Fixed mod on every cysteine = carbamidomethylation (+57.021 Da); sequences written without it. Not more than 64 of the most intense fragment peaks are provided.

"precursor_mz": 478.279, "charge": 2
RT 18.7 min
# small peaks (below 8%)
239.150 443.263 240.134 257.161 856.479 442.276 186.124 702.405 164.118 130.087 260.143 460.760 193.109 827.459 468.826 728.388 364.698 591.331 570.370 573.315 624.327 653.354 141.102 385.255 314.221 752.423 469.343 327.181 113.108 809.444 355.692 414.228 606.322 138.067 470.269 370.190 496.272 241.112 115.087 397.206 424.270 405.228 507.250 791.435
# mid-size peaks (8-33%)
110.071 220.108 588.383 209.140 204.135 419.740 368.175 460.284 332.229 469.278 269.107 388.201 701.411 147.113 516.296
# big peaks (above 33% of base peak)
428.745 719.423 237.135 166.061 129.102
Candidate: VHMKQKGK - 99%
Modified residues: none | Elemental formula: C41H74N14O10S | Calculated mass: 954.5433 Da | Matched intensity: 73% | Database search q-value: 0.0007 | Protein: Protein S100-A10 (S100A10, P60903) | Protein positions: 89-96 | Protein's organism: Homo sapiens | Measured neutral mass: 954.543 Da | Residues the ladder does not order: none
Interpreted peaks: immonium H at 110.071, y1-H2O at 129.102, y1-NH3 at 130.087, y1 at 147.113, y2-H2O at 186.124, y2 at 204.135, a2 at 209.140, b2 at 237.135, internal HM-CO at 241.112, internal KQ at 257.161, internal MK at 260.143, internal HM at 269.107, y3-H2O at 314.221, y3 at 332.229, b3 at 368.175, internal KQK at 385.255, internal MKQ at 388.201, b7^2 at 405.228, y7^2 at 428.745, y4-H2O at 442.276, y4-NH3 at 443.263, y4 at 460.284, precursor-H2O^2 at 469.278, b4 at 496.272, internal MKQK at 516.296, y5 at 588.383, b5-H2O at 606.322, b5 at 624.327, y6-NH3 at 702.405, y6 at 719.423, b6 at 752.423, b7-H2O at 791.435, b7 at 809.444, y7 at 856.479

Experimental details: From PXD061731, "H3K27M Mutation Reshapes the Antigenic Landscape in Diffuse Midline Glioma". Sample organism: Homo sapiens. Experimental condition: strain: BT245; material: cells; genotype: H3K27M knockout (mutant H3F3A allele disrupted); health: diffuse midline glioma, H3K27-altered; treatment: untreated; medium: tumour stem medium; extract: HLA class I immunoprecipitation (W6/32). No protease was added before measurement. Note that the data were acquired on Orbitrap Exploris 480 with HCD fragmentation.